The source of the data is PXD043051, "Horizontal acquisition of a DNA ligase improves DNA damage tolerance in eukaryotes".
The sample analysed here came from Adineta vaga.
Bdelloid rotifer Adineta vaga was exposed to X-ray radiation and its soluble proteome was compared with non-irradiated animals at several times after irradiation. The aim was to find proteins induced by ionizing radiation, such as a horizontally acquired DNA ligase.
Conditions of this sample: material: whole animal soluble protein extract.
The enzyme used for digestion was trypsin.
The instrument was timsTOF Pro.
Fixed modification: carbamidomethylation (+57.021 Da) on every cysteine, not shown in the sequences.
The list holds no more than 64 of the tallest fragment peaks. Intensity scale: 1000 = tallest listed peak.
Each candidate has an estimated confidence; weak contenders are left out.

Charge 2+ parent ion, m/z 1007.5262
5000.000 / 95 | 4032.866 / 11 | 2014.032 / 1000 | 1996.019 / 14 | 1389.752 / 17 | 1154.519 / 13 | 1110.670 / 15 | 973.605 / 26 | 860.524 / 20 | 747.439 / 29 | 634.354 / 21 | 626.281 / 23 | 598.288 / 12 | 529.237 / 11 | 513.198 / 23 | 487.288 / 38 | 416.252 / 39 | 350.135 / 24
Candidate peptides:
#1 YGEYIYDHIILFAPATK (very strong, 99%)
Molecular formula: C98H140N20O26
Mass error: +6.5 ppm
Share of listed intensity explained: 90%
Measured neutral mass: 2013.038 Da
Marked peaks:
b(3) 350.135
y(4) 416.252
y(5) 487.288
b(4) 513.198
a(5) 598.288
b(5) 626.281
y(6) 634.354
y(7) 747.439
y(8) 860.524
y(9) 973.605
y(10) 1110.670
b(9) 1154.519
prec 2014.032